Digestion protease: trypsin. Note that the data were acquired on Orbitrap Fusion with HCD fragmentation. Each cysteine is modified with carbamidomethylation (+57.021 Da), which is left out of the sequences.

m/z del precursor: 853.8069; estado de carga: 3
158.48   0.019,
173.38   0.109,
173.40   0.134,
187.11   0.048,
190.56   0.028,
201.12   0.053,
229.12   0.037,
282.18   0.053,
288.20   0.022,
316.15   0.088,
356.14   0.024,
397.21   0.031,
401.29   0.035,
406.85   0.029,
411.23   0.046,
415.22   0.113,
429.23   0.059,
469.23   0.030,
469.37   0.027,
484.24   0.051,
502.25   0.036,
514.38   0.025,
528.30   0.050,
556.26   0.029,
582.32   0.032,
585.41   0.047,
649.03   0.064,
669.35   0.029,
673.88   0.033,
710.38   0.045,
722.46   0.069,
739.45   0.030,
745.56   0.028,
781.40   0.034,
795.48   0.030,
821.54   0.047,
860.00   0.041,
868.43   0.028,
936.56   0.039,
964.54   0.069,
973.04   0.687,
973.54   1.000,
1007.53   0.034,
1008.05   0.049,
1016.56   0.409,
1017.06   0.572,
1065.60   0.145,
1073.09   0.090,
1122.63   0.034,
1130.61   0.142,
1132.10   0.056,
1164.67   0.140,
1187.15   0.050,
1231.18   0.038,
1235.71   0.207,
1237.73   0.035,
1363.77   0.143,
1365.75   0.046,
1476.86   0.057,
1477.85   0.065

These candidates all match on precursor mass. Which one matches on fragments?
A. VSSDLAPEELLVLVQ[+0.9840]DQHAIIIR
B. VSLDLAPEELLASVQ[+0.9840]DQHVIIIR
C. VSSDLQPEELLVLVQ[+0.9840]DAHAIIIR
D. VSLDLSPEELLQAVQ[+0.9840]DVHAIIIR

VSLDLSPEELLQAVQ[+0.9840]DVHAIIIR, listed as D. Matched b and y ions stand at 8 for A, 11 for B, 8 for C and 22 for D.

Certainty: 0.99
Assignments:
288.20 → y2
401.29 → y3
514.38 → y4
585.41 → y5
722.46 → y6
821.54 → y7
936.56 → y8
1065.60 → y9
1164.67 → y10
1235.71 → y11
1363.77 → y12
1476.86 → y13
795.48 → y14(2+)
860.00 → y15(2+)
973.04 → y17(2+)
1016.56 → y18(2+)
1073.09 → y19(2+)
1130.61 → y20(2+)
1187.15 → y21(2+)
187.11 → b2
415.22 → b4
528.30 → b5
673.88 → y12-17(2+)
964.54 → y17-17(2+)
1008.05 → y18-17(2+)
282.18 → b3-18
397.21 → b4-18
201.12 → internal SL
229.12 → internal LD
316.15 → internal SLD
429.23 → internal SLDL
469.23 → internal PEEL
582.32 → internal PEELL
973.54 → y17(2+) iso1
1017.06 → y18(2+) iso1
1477.85 → y13 iso1